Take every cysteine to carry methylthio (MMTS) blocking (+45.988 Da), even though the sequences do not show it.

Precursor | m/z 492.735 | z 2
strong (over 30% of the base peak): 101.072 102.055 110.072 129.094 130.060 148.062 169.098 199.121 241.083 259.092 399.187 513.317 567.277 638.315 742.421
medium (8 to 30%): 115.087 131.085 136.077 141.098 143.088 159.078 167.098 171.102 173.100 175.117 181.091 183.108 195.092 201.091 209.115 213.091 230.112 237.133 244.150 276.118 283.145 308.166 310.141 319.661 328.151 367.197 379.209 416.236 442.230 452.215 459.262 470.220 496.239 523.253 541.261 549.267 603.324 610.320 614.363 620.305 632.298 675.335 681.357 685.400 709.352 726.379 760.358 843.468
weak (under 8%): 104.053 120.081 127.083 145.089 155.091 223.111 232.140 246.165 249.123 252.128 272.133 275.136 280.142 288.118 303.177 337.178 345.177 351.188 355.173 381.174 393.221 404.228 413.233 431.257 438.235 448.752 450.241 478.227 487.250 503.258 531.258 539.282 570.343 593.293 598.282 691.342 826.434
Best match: APAPTEAAQE
Confidence: 0.99
Mods: none; Explained intensity: 36%; Backbone bonds with an ion: 6 of 9; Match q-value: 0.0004; Organism: Gallus gallus; Precursor neutral mass: 983.455 Da; Residues the ladder does not order: A1-P2, A3-T5
Explained peaks:
101.07 → Q immonium
102.06 → E immonium
148.06 → y1+
169.10 → b2+
259.09 → y2-NH3+
276.12 → y2+
310.14 → int PTE-H2O
328.15 → int PTE
367.20 → int PAPT
399.19 → int APTE
438.24 → b5+
496.24 → int PAPTE
539.28 → a6+
549.27 → b6-H2O+
567.28 → b6+
598.28 → int PTEAAQ
610.32 → a7+
620.31 → b7-H2O+
638.32 → b7+
681.36 → a8+
691.34 → b8-H2O+
709.35 → b8+

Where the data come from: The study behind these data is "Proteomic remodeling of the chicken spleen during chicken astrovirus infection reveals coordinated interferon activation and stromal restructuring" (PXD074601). The sample was sourced from Gallus gallus. Recorded for this sample: strain: specific-pathogen-free White Leghorn; material: spleen; time: 4 days post-infection. Protease: trypsin. Note that the instrument was Q Exactive.